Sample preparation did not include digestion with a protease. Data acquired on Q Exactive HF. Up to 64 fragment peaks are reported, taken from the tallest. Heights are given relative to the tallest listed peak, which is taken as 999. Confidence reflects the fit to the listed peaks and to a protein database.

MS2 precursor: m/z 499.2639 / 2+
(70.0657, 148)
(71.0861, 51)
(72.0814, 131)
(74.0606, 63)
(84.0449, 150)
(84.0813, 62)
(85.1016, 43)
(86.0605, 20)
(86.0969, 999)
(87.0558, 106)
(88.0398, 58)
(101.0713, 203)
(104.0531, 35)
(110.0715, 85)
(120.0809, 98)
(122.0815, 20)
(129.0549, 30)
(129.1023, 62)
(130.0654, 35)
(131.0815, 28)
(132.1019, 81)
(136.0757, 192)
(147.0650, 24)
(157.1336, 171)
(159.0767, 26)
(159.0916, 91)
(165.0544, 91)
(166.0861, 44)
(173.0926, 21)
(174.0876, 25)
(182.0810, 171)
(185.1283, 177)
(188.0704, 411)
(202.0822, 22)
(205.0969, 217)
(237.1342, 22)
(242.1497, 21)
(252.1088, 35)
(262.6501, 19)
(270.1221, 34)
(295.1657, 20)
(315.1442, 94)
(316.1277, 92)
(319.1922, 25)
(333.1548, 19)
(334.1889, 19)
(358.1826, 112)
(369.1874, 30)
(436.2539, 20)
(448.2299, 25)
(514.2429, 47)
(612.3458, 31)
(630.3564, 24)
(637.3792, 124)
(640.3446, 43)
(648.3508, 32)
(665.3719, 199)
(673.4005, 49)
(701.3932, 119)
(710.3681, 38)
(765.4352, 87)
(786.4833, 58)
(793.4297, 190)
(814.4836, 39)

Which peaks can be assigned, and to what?
205.0969 y1 +W; 333.1548 y2 +Q; 640.3446 y5 +PPL; 202.0822 b2 +NS; 358.1826 b3 +R; 665.3719 b6 +PPL; 793.4297 b7 +Q; 315.1442 y2-H2O; 316.1277 y2-NH3; 648.3508 b6-NH3; 87.0558 a1; 174.0876 a2; 637.3792 a6; 765.4352 a7; 436.2539 int(PPLQ); 70.0657 P immonium; 84.0449 Q-NH3 immonium; 86.0969 L/I immonium; 101.0713 Q immonium; 159.0916 W immonium

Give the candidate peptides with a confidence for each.
NSRPPLQW
Match probability: 99%
Other contenders: none

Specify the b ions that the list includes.
b2, b3, b6 and b7.

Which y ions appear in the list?
y1, y2 and y5.

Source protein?
ADP-ribosylhydrolase ARH1 (ADPRH, P54922), residues 184 to 191.

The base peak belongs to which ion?
The peak at m/z 86.0969 is assigned to L/I immonium, which represents the immonium ion of leucine or isoleucine.